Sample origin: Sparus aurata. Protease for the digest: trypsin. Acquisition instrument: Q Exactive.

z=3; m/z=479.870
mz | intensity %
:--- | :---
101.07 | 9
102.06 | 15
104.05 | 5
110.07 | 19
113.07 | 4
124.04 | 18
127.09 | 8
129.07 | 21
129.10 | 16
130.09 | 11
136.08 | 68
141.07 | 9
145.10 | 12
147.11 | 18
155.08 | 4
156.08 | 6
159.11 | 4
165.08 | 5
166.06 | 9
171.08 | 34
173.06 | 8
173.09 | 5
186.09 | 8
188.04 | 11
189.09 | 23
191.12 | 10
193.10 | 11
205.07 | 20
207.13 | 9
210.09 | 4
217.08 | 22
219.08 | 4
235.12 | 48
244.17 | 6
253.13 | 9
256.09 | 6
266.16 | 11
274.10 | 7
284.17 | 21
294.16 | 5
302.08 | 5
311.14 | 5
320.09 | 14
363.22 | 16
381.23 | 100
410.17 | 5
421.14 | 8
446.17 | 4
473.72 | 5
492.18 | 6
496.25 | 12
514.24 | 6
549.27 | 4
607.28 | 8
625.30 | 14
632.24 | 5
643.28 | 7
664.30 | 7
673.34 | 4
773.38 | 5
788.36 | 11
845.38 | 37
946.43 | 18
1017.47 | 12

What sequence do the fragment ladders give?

The precursor is at m/z 479.870, its charge is 3+, and its neutral mass is 1436.588 Da.

y ladder, read from the C-terminal end, beginning with water plus a proton (19.018):
y1 147.11: +128.09 = K
y2 284.17: +137.06 = H
y3 381.23: +97.06 = P
y4 496.25: +115.02 = D
y5 625.30: +129.05 = E
y6 788.36: +163.06 = Y
y7 845.38: +57.02 = G
y8 946.43: +101.05 = T
y9 1017.47: +71.04 = A
The last y ion falls 420.13 short of MH+, which corresponds to an unread stretch

b ladder as read from the N-terminus, with a proton (1.007) as the base:
b2 217.08: +216.07 = a gap that may be D + T, or E + S (this step gives no order)
b3 274.10: +57.02 = G
b4 421.14: +147.04 = M(+15.99)
b5 492.18: +71.04 = A

Reading, N- to C-terminus: [gap 216.07]GM(ox)ATGYEDPHK (unresolved stretches are given as masses).

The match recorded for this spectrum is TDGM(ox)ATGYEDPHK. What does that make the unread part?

216.07 = TD (calculated 216.075)
Peptide mass: 1436.588 Da (calculated).

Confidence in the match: 0.99
Peak identities: E immonium = 102.06; M immonium = 104.05; H immonium = 110.07; y(1)-H2O = 129.10; y(1)-NH3 = 130.09; Y immonium = 136.08; int(AT-CO) = 145.10; y(1) = 147.11; int(AT-H2O) = 155.08; int(DG) = 173.06; int(AT) = 173.09; a(2) = 189.09; y(3)++ = 191.12; int(GM(ox)) = 205.07; int(PH-CO) = 207.13; b(2) = 217.08; int(M(ox)A) = 219.08; int(PH) = 235.12; b(3)-H2O = 256.09; y(2)-H2O = 266.16; b(3) = 274.10; y(2) = 284.17; int(DGM(ox)) = 320.09; y(3)-H2O = 363.22; y(3) = 381.23; b(4) = 421.14; y(8)++ = 473.72; b(5) = 492.18; y(4) = 496.25; y(5)-H2O = 607.28; y(5) = 625.30; b(7)-H2O = 632.24; y(6) = 788.36; y(7) = 845.38; y(8) = 946.43; y(9) = 1017.47